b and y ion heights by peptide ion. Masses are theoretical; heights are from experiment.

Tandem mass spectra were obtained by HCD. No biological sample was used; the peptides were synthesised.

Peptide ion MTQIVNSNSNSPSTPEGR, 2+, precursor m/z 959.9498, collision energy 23
175.119/3 y1
232.140/13 y2
361.154/24 b3
458.236/100 y4
474.238/38 b4
559.283/18 y5
573.307/33 b5
687.349/15 b6
743.368/61 y7
774.381/11 b7
779.876/4 y15++
830.400/22 y8
843.906/19 y16++
888.424/12 b8
944.443/10 y9
975.456/5 b9
1031.475/23 y10
1089.499/10 b10
1145.518/22 y11
1176.531/27 b11
1232.550/23 y12
1346.593/52 y13
1445.661/24 y14
1461.664/20 b14
1558.746/3 y15

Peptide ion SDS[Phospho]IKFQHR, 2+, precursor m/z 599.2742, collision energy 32
175.119/31 y1
203.066/9 b2
312.178/15 y2
358.204/16 y5++
370.065/6 b3
414.746/35 y6++
440.236/31 y3
498.245/8 y7++
587.305/100 y4
715.400/70 y5
828.484/38 y6
1023.430/1 b8

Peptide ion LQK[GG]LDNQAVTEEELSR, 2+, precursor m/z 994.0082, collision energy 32
175.119/16 y1
242.150/17 b2
262.151/21 y2
375.235/23 y3
484.288/70 b3
504.278/20 y4
597.372/15 b4
633.320/28 y5
762.363/29 y6
863.411/100 y7
873.437/10 y14++
962.479/76 y8
1033.516/78 y9
1161.575/32 y10
1275.618/64 y11
1390.645/91 y12
1503.729/69 y13

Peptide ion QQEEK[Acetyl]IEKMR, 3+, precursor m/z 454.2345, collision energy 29
175.119/20 y1
282.152/15 y4++
306.159/32 y2
338.694/28 y5++
423.747/66 y6++
434.254/54 y3
488.268/46 y7++
552.790/75 y8++
563.297/100 y4
616.819/9 y9++
676.381/57 y5
846.487/4 y6
975.529/3 y7

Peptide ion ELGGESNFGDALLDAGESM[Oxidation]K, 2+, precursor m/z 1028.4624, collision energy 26
147.113/5 y1
243.134/6 b2
294.148/10 y2
300.155/2 b3
357.177/7 b4
381.180/32 y3
486.219/15 b5
510.223/10 y4
567.244/47 y5
573.251/7 b6
638.281/61 y6
685.319/2 y13++
687.294/11 b7
742.340/1 y14++
753.308/93 y7
785.856/4 y15++
834.363/18 b8
850.378/2 y16++
866.392/76 y8
878.888/6 y17++
891.384/4 b9
907.399/26 y18++
963.941/3 y19++
979.477/42 y9
1006.411/9 b10
1050.514/36 y10
1077.448/9 b11
1165.541/20 y11
1190.532/10 b12
1222.562/100 y12
1303.616/7 b13
1369.630/40 y13
1418.643/5 b14
1483.673/20 y14
1489.681/3 b15
1570.705/29 y15
1675.745/2 b17
1699.748/4 y16
1756.769/2 y17
1813.791/4 y18

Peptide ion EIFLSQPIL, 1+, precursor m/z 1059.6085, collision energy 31
243.134/59 b2
245.186/13 y2
342.239/64 y3
390.202/100 b3
470.297/8 y4
503.286/23 b4
590.318/13 b5
718.377/5 b6
815.430/2 b7

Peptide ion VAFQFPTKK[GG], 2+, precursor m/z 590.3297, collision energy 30
171.113/20 b2
261.156/9 y1
294.179/3 y4++
318.181/10 b3
367.713/2 y5++
389.251/11 y2
431.743/2 y6++
446.240/11 b4
490.298/7 y3
505.277/6 y7++
540.795/2 y8++
587.351/100 y4
593.308/6 b5
734.420/72 y5
862.478/11 y6
1009.547/12 y7
1080.584/6 y8

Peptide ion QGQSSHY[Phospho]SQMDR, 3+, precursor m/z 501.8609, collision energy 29
175.119/31 y1
186.087/24 b2
290.146/22 y2
421.186/39 y3
508.686/42 y7++
549.245/23 y4
552.202/65 y8++
595.718/100 y9++
636.277/37 y5
688.258/35 y11++
879.307/38 y6

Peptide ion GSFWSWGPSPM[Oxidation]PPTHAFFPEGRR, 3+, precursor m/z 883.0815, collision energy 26
175.119/5 y1
292.129/7 b3
307.672/10 y5++
478.208/13 b4
490.259/7 y8++
565.241/12 b5
657.839/5 y11++
706.365/16 y12++
751.320/5 b6
808.341/8 b7
828.409/17 y14++
920.452/78 y16++
948.962/100 y17++
1042.002/58 y18++
1085.518/38 y19++
1178.558/8 y20++

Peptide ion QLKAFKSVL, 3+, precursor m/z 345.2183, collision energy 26
132.102/100 y1
231.170/6 y2
242.150/2 b2
297.186/2 y5++
318.202/5 y3
396.753/11 y7++
402.242/4 b7++
441.282/3 b4
446.297/24 y4
451.777/6 b8++
453.295/4 y8++
588.350/27 b5
593.366/12 y5
664.403/11 y6
716.445/3 b6
792.498/2 y7

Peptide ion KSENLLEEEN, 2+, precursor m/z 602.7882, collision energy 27
133.061/100 y1
216.134/2 b2
262.103/20 y2
343.198/3 b6++
345.177/4 b3
391.146/12 y3
407.719/3 b7++
459.220/3 b4
472.240/5 b8++
520.189/10 y4
536.761/3 b9++
572.304/28 b5
633.273/11 y5
685.388/48 b6
746.357/2 y6
814.430/48 b7
943.473/50 b8
1072.516/61 b9

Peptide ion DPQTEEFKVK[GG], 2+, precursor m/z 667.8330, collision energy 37
213.087/49 b2
261.156/100 y1
341.146/35 b3
360.224/71 y2
442.193/7 b4
488.319/72 y3
571.236/8 b5
635.388/40 y4
700.278/8 b6
764.430/23 y5
893.473/26 y6
994.520/44 y7
1122.579/6 y8

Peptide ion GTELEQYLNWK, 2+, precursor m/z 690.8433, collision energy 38
147.113/26 y1
159.076/40 b2
288.119/44 b3
333.192/86 y2
401.203/7 b4
447.235/100 y3
530.246/4 b5
560.319/48 y4
723.382/42 y5
851.441/19 y6
980.484/29 y7
1093.568/11 y8
1222.610/3 y9